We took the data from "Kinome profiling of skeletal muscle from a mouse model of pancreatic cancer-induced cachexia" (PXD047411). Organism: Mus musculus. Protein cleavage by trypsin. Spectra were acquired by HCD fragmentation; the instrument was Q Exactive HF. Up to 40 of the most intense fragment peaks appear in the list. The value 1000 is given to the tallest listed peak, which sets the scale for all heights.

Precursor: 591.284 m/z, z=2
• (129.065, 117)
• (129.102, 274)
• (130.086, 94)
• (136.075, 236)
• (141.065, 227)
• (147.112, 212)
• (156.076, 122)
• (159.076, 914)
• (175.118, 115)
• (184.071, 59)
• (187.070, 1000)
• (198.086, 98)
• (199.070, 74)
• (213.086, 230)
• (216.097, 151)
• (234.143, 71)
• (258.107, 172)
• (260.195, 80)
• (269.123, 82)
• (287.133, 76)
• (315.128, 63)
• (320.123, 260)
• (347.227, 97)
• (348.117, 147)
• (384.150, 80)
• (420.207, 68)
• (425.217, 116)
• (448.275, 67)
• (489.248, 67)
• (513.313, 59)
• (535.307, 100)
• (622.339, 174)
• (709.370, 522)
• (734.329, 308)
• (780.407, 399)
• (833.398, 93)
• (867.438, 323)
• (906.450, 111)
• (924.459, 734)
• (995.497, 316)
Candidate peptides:
1. N[+0.9840]AAGSASSSTSLK | 98%
PTMs: deamidation on N1
Molecular formula: C46H80N14O22
Explained intensity: 75%
Bonds covered: 11 of 12
Species: Mus musculus
Order not fixed by the main ion series: N1-A2
Fragment ions:
  147.112 y1
  260.195 y2
  347.227 y3
  448.275 y4
  535.307 y5
  622.339 y6
  709.370 y7
  780.407 y8
  867.438 y9
  924.459 y10
  995.497 y11
  187.070 b2
  258.107 b3
  315.128 b4
  129.102 y1-H2O
  130.086 y1-NH3
  425.217 y9-H2O 2+
  906.450 y10-H2O
  489.248 y11-H2O 2+
  384.150 b5-H2O
  159.076 a2
  287.133 a4
  129.065 int(AG)
  198.086 int(AGS-H2O)
  216.097 int(AGS)